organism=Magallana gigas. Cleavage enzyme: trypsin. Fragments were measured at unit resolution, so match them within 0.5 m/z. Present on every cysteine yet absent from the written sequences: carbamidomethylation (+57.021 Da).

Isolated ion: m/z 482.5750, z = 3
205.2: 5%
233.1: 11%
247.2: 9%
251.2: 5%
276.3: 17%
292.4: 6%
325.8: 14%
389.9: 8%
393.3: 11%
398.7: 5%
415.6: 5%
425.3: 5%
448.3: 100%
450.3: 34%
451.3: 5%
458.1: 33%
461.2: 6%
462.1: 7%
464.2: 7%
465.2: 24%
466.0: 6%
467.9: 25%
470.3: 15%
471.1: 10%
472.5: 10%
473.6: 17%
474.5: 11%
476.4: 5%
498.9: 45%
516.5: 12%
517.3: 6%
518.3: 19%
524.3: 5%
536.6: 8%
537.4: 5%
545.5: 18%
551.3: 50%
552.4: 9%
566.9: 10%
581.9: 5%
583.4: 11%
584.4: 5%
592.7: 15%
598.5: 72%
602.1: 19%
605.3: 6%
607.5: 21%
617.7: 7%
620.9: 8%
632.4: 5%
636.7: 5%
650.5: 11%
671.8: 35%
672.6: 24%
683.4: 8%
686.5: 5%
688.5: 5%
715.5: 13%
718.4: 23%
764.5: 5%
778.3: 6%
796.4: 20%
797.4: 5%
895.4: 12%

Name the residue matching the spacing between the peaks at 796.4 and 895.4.
The gap amounts to 99.0; the matching residue is valine (V) at residue mass 99.1.

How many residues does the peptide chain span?
13 residues.

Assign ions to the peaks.
393.3 -> y3 +FAR, 450.3 -> y4 +G, 551.3 -> y5 +T, 276.3 -> y5++, 650.5 -> y6 +V, 325.8 -> y6++, 607.5 -> y11++, 233.1 -> b2 +TM, 683.4 -> b6, 796.4 -> b7 +L, 398.7 -> b7++, 895.4 -> b8 +V, 448.3 -> b8++, 498.9 -> b9++ +T, 632.4 -> y6-H2O, 598.5 -> y11-H2O++, 518.3 -> b10-H2O++, 205.2 -> a2, 451.3 -> y4 isotope, 552.4 -> y5 isotope, 797.4 -> b7 isotope

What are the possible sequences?
1. TMYGETLVTGFAR | 99%

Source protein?
methylcrotonoyl-CoA carboxylase (A0A8W8P480), residues 347 to 359; the same sequence is also encoded elsewhere (other genes: 3).

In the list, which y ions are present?
y3, y4, y5, y6 and y11.

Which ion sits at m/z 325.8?
That's y6++ at m/z 325.8, in other words the last 6 residues (VTGFAR), charge 2+.